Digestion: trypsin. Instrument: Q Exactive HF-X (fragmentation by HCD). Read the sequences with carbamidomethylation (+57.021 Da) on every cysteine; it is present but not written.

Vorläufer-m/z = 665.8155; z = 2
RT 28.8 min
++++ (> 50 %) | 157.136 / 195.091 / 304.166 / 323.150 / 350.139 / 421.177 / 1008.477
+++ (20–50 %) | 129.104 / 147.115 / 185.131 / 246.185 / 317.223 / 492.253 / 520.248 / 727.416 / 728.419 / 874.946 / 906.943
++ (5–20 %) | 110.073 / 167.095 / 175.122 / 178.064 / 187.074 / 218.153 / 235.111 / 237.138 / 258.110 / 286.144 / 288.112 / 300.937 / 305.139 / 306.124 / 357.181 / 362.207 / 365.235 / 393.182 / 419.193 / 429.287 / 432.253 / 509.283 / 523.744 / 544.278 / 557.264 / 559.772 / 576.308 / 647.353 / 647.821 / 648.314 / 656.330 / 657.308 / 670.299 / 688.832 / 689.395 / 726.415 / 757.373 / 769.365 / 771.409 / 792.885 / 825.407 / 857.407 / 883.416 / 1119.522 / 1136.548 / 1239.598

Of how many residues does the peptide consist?
Number of residues: 11.

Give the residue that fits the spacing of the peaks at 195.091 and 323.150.
The spacing of 128.059 matches glutamine (Q), whose residue mass is 128.059.

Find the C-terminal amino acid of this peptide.
R, that is, arginine.

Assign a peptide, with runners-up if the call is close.
GHQPLSYEN(+0.98)ER
Certainty: 99%

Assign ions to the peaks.
110.073 -> imm(H) | 167.095 -> a2 | 175.122 -> y1 | 195.091 -> b2 | 304.166 -> y2 | 305.139 -> b3-H2O | 306.124 -> b3-NH3 | 323.150 -> b3 | 419.193 -> y3 | 559.772 -> y9-H2O^2+ | 1008.477 -> y8 | 1136.548 -> y9

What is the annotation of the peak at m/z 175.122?
Ion y1 is the peak at m/z 175.122: the last residue (R), charge 1+.

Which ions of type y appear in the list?
y1, y2, y3, y8 and y9.

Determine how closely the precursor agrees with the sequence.
The m/z calculates to 665.8047, so the error is +16.1 ppm.